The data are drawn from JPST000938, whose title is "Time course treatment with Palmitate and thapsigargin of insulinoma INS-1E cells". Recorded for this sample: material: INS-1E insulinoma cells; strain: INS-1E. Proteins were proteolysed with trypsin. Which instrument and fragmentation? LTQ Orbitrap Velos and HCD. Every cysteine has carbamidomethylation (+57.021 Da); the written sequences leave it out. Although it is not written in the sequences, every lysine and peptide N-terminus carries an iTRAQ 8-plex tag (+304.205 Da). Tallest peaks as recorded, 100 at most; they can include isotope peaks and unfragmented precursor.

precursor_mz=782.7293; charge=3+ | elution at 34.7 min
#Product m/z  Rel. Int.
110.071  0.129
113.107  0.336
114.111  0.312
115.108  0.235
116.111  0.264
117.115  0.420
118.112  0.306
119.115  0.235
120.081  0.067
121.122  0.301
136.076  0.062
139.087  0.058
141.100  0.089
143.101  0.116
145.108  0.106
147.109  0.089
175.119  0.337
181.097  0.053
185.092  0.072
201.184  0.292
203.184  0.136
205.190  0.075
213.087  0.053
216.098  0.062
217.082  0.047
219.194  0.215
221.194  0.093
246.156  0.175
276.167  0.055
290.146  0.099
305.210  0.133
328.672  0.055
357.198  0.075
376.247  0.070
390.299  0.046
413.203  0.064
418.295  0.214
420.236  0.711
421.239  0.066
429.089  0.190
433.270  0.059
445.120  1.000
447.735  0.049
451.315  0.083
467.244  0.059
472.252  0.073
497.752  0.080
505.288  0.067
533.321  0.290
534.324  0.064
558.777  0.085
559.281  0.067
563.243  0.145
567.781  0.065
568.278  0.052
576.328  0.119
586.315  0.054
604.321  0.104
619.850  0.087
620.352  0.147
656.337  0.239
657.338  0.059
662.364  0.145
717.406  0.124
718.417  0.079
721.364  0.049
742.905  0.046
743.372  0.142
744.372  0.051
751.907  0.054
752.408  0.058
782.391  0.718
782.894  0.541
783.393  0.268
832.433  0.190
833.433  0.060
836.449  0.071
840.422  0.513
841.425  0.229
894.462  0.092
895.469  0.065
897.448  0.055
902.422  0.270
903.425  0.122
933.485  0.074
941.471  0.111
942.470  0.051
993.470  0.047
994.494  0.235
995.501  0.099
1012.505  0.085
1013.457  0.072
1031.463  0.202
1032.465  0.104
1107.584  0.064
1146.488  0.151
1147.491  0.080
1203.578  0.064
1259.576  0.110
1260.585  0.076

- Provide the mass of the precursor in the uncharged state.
  Multiplying (m/z − 1.00728) by 3 gives a neutral mass of 2345.166 Da.

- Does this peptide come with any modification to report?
  No, there is none to report.

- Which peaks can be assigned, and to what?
  b1 420.24, y8 840.42, reporter 117.12, y1 175.12, reporter 113.11, reporter 114.11, reporter 118.11, reporter 121.12, reporter 116.11, y6 656.34, reporter 119.12, y10-H2O 994.49, reporter 115.11, y8 isotope 841.43, b5 832.43, y2 246.16, y7 743.37, intact tag 305.21, b4 717.41, a3 576.33, y9 941.47, b3 604.32, y10-H2O isotope 995.50, y10 1012.51, y10-H2O++ 497.75, b4 isotope 718.42, b6 933.49, y4 472.25, b1 isotope 421.24, int. PSLD 413.20, y11-H2O 1107.58, b9-H2O 1203.58, b5 isotope 833.43, y6 isotope 657.34, y6++ 328.67, b3-H2O 586.32, y9 isotope 942.47, y7 isotope 744.37

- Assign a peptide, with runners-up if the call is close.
  DPSLDTNSSLATPSPSPEAR
How sure: firm